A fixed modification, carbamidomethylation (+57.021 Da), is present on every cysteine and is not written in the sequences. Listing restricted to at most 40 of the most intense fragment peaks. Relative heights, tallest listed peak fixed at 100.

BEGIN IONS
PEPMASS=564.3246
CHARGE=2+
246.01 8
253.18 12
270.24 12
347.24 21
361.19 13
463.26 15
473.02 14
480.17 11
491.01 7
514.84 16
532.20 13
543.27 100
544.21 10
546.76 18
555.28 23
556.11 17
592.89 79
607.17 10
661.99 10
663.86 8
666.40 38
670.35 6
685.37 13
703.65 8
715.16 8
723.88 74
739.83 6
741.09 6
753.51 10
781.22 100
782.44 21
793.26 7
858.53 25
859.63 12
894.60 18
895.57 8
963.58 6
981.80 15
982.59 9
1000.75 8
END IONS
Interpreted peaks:
  347.24 y3
  858.53 y8
  270.24 b2
  666.40 b6
  894.60 b8
  253.18 b2-NH3
  963.58 b9-H2O
  753.51 a7
  555.28 precursor-H2O^2
  859.63 y8 iso1
  895.57 b8 iso1
What it could be:
  LRPVAEDLSK (confidence 99%)
Chemical formula: C49H86N14O16
Calculated mass: 1126.6346 Da
Precursor error: +0.0 ppm
Explained intensity: 23%
Cleavages seen: 4 of 9
Protein match: Phosphoglycerate kinase (pgk, A6QF82)
Position in protein: 74-83
Species: Staphylococcus aureus
Neutral mass: 1126.635 Da
Cleavage: one end was not made by the enzyme
Stretches of unproven order: L1-R2, P3-E6, S9-K10

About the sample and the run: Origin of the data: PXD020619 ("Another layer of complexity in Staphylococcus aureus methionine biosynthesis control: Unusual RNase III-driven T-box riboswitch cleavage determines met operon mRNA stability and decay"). Species of origin: Staphylococcus aureus subsp. aureus str. Newman. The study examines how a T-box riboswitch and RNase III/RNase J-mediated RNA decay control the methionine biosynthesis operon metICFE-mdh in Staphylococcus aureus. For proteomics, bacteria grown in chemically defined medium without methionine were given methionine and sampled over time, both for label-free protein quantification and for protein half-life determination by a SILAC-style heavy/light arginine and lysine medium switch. The protein sample was treated with trypsin for digestion. Low-resolution MS/MS; allow 0.5 m/z on fragment masses.